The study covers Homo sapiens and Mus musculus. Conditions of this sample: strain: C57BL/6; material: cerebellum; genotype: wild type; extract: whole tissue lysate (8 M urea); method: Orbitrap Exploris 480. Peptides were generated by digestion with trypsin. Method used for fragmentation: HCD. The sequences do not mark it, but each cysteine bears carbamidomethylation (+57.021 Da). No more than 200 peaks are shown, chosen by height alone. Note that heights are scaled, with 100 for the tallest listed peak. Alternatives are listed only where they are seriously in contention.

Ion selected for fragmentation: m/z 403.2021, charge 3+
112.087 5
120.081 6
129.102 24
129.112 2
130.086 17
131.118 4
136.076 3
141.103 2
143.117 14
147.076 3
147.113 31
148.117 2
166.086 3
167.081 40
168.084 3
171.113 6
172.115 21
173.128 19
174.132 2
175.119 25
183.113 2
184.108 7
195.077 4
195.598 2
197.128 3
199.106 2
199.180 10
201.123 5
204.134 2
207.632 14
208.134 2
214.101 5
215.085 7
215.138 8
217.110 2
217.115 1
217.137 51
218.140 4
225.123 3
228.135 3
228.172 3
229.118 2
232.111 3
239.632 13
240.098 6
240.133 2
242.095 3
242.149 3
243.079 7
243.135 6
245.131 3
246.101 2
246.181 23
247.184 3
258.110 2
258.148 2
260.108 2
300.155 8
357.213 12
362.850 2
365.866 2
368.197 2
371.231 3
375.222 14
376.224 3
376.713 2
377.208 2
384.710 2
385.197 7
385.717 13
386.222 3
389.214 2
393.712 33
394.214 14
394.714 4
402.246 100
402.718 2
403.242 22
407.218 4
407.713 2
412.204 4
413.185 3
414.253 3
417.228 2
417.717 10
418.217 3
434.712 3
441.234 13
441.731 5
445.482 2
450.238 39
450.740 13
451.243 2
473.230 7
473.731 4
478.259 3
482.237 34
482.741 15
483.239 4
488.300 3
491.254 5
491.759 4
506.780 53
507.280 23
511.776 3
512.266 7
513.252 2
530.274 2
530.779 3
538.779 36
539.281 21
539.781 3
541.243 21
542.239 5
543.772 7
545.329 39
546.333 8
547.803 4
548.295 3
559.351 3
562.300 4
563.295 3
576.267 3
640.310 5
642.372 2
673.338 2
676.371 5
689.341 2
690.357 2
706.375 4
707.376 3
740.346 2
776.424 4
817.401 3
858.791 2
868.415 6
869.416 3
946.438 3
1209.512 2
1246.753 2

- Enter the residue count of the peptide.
  Residues: 9.

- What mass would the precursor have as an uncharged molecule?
  From (m/z − 1.00728) × 3 we get 1206.584 Da.

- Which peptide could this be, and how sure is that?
  MLEQLDM[Oxidation]RR (confidence 99%)

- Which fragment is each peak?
  - 506.780: y8-CH4SO++
- 217.137: a2
- 450.238: y7-CH4SO++
- 538.779: y8++
- 482.237: y7++
- 175.119: y1
- 507.280: y8-CH4SO++ M+1
- 539.281: y8++ M+1
- 482.741: y7++ M+1
- 207.632: y3-CH4SO++
- 239.632: y3++
- 385.717: y6-CH4SO++
- 450.740: y7-CH4SO++ M+1
- 417.717: y6++
- 473.230: y7-H2O++
- 112.087: imm R-NH3
- 218.140: a2 M+1
- 473.731: y7-H2O++ M+1
- 483.239: y7++ M+2
- 706.375: y5
- 245.131: b2
- 478.259: y3
- 418.217: y6++ M+1
- 817.401: y6-NH3
- 707.376: y5 M+1
- 386.222: y6-CH4SO++ M+1
- 946.438: y7-NH3
- 539.781: y8++ M+2
- 129.112: imm R
- 689.341: y5-NH3
- 451.243: y7-CH4SO++ M+2
- 642.372: y5-CH4SO
- 208.134: y3-CH4SO++ M+1
- 240.133: y3++ M+1